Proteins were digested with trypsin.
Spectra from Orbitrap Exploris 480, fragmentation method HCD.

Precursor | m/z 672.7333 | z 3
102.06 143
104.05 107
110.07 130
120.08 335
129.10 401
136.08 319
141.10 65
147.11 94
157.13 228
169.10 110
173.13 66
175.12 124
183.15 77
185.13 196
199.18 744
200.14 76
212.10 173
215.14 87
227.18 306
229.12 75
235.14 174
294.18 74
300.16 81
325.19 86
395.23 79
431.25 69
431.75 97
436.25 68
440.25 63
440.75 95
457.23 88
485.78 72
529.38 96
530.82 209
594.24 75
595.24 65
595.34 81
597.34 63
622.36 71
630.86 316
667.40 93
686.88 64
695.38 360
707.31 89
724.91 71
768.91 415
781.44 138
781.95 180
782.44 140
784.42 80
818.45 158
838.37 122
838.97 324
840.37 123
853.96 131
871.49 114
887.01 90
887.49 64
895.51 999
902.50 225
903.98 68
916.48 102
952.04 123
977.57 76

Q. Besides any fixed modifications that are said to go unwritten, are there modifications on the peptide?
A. No reportable modification.

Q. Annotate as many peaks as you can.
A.
y1: 147.11
y2: 294.18
y3: 395.23
y5: 622.36
y8: 977.57
y11²⁺: 667.40
y12²⁺: 724.91
y13²⁺: 781.44
y14²⁺: 838.97
y15²⁺: 895.51
y15³⁺: 597.34
y16²⁺: 952.04
b2: 227.18
y1-H2O: 129.10
y15-NH3²⁺: 887.01
a2: 199.18
int LDLD: 457.23
E immonium: 102.06
F immonium: 120.08

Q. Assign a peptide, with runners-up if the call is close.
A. LILDLDVEKNKLNITFK
Certainty: 99%